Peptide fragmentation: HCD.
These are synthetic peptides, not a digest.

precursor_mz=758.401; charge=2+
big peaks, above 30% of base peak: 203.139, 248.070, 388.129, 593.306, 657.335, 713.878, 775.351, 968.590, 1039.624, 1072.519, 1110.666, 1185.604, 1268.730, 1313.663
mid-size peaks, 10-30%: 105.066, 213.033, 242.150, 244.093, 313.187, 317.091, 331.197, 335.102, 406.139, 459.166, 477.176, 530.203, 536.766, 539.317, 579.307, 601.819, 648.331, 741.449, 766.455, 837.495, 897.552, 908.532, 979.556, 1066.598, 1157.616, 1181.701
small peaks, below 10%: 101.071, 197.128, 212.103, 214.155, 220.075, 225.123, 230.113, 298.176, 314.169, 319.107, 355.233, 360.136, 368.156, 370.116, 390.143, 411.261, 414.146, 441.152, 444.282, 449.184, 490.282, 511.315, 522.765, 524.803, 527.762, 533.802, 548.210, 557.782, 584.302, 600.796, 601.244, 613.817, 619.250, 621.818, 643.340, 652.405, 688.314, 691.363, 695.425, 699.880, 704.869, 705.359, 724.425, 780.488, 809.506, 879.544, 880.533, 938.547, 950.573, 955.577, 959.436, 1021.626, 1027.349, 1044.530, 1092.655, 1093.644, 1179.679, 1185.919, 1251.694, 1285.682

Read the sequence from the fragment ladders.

The precursor's neutral mass is 1514.787 Da, given m/z 758.401 and charge 2+.

We read the y series from the C-terminus, starting from water plus a proton (19.018):
y2 203.139: +184.121 = a gap (could be A + L/I, in either order)
y3 331.197: +128.058 = Q
y4 444.282: +113.085 = L/I
y(n) 741.449: +297.167 = unidentified residues
y(n) 897.552: +156.103 = R
y(n) 968.590: +71.038 = A
y(n) 1039.624: +71.034 = A
y(n) 1110.666: +71.042 = A
y(n) 1181.701: +71.035 = A
y(n) 1268.730: +87.029 = S
MH+ exceeds the last y ion by 247.06, corresponding to a gap (could be C(+57.02) + S, in either order)

The b series is read from the N-terminus and starts from a proton (1.007):
b2 248.070: +247.063 = a gap (could be C(+57.02) + S, in either order)
b3 335.102: +87.032 = S
b4 406.139: +71.037 = A
b5 477.176: +71.037 = A
b6 548.210: +71.034 = A
b7 619.250: +71.040 = A
b8 775.351: +156.101 = R
b10 959.436: +184.085 = a gap (could be P + S, in either order)
b11 1072.519: +113.083 = L/I
b12 1185.604: +113.085 = L/I
b13 1313.663: +128.059 = Q
Difference between MH+ less water and the last b ion: 184.12 = a gap (could be A + L/I, in either order)

What the steps support is (247.063 Da)SAAAAR(184.085 Da)LLQ(184.121 Da); they leave the rest open. I and L are not distinguished.

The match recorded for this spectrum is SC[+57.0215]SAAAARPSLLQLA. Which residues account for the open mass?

SC[+57.0215] accounts for the 247.063 gap (calc. 247.063).
PS accounts for the 184.085 gap (calc. 184.085).
LA accounts for the 184.121 gap (calc. 184.121).
Total: 1514.788 Da calculated, 1514.787 Da from the precursor.

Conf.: 99%
Labelled peaks: 203.14 (y(2)); 331.20 (y(3)); 444.28 (y(4)); 741.45 (y(7)); 897.55 (y(8)); 968.59 (y(9)); 1039.62 (y(10)); 1110.67 (y(11)); 1181.70 (y(12)); 1268.73 (y(13)); 248.07 (b(2)); 335.10 (b(3)); 406.14 (b(4)); 477.18 (b(5)); 548.21 (b(6)); 619.25 (b(7)); 775.35 (b(8)); 959.44 (b(10)); 1072.52 (b(11)); 536.77 (b(11) 2+); 1185.60 (b(12)); 593.31 (b(12) 2+); 1313.66 (b(13)); 657.34 (b(13) 2+); 713.88 (b(14) 2+); 313.19 (y(3)-H2O); 314.17 (y(3)-NH3); 724.43 (y(7)-NH3); 879.54 (y(8)-H2O); 880.53 (y(8)-NH3); 950.57 (y(9)-H2O); 511.32 (y(10)-H2O 2+); 1092.66 (y(11)-H2O); 1093.64 (y(11)-NH3); 1251.69 (y(13)-NH3); 317.09 (b(3)-H2O); 388.13 (b(4)-H2O); 459.17 (b(5)-H2O); 530.20 (b(6)-H2O); 601.24 (b(7)-H2O); 527.76 (b(11)-H2O 2+); 584.30 (b(12)-H2O 2+); 648.33 (b(13)-H2O 2+); 704.87 (b(14)-H2O 2+); 705.36 (b(14)-NH3 2+); 220.08 (a(2)); 449.18 (a(5)); 1044.53 (a(11)); 1157.62 (a(12)); 212.10 (SAA-H2O internal); 214.16 (LQ-CO internal); 230.11 (SAA internal); 242.15 (LQ internal); 298.18 (PSL internal); 319.11 (C[+57.0215]SA internal); 355.23 (LLQ internal); 390.14 (C[+57.0215]SAA internal); 411.26 (PSLL internal); 539.32 (PSLLQ internal); 652.41 (PSLLQL internal); 101.07 (imm(Q))